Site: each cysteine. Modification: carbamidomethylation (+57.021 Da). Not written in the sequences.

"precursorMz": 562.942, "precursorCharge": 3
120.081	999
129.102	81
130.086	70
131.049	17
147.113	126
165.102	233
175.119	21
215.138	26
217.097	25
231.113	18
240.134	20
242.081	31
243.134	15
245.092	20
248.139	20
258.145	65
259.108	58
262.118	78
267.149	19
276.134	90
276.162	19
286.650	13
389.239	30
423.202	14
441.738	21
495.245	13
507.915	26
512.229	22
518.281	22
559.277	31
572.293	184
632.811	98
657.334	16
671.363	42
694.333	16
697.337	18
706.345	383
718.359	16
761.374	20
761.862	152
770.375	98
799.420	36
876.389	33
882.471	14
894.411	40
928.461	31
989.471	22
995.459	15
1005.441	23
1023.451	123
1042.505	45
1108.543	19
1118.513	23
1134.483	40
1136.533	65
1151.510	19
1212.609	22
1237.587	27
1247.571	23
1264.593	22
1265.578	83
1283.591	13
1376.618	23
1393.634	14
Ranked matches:
1. FQFFQRDAEELEK - almost certain, 99%
Mods: none; Chemical formula: C77H111N19O24; Share of listed intensity explained: 47%; Cleavages seen: 9 of 12; Measured neutral mass: 1685.804 Da; Residues the ladder does not order: R6-D7, A8-E9, L11-E12
Assigned peaks: [(147.11, "y_1"), (389.24, "y_3"), (518.28, "y_4"), (718.36, "y_6"), (495.25, "y_8²⁺"), (559.28, "y_9²⁺"), (632.81, "y_10²⁺"), (770.38, "y_12²⁺"), (276.13, "b_2"), (423.20, "b_3"), (129.10, "y_1-H2O"), (130.09, "y_1-NH3"), (258.15, "y_2-H2O"), (761.37, "y_12-H2O²⁺"), (259.11, "b_2-NH3"), (697.34, "b_11-H2O²⁺"), (248.14, "a_2"), (215.14, "int EL-CO"), (243.13, "int EL"), (120.08, "imm F")]
Probable second peptide in the scan: FNLTGLNEQVPHYR (3+), giving y_1 175.12, b_2 262.12, y_4 572.29, y_5 671.36, y_6 799.42, y_7 928.46, y_8 1042.51, y_10 1212.61

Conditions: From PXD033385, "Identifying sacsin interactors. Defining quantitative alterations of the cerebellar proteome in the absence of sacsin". Species in the dataset: Homo sapiens and Mus musculus. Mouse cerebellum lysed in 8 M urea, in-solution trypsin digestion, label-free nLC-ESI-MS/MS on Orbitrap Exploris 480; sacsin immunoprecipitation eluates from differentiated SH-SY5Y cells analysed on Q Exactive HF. Experimental condition: strain: C57BL/6; material: cerebellum; genotype: wild type; extract: whole tissue lysate (8 M urea); method: Orbitrap Exploris 480. For digestion, trypsin was used. Ion dissociation was performed by HCD.